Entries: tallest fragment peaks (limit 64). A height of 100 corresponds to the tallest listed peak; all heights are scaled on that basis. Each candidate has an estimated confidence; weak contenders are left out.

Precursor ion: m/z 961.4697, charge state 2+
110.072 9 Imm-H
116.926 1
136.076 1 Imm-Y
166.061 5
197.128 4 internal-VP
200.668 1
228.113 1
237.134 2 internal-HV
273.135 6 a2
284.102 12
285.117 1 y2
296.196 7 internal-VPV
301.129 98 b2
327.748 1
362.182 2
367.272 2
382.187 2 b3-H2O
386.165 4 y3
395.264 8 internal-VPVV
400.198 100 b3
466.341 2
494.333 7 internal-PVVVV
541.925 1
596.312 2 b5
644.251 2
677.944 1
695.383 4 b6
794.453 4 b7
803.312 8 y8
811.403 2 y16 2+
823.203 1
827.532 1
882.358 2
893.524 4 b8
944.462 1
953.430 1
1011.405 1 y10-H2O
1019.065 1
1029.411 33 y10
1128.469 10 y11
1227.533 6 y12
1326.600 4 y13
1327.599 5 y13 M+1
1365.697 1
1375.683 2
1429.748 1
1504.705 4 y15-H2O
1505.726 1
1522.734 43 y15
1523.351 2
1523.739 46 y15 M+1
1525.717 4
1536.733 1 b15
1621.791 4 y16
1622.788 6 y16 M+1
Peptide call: YHVPVVVVPEGSASDTHE, very strong, 99%
Mods: none
Elemental formula: C85H128N22O29
Error: +1.6 ppm
Protein match: Dolichyl-diphosphooligosaccharide--protein glycosyltransferase subunit 2 (RPN2, P04844)
Species: Homo sapiens
Residues the ladder does not order: Y1-H2, P4-V5, P9-E10, G11-D15, H17-E18

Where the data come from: The origin of the sample is Homo sapiens. Sample conditions: method: Q Exactive, LC-MS/MS. Fragmentation method: HCD.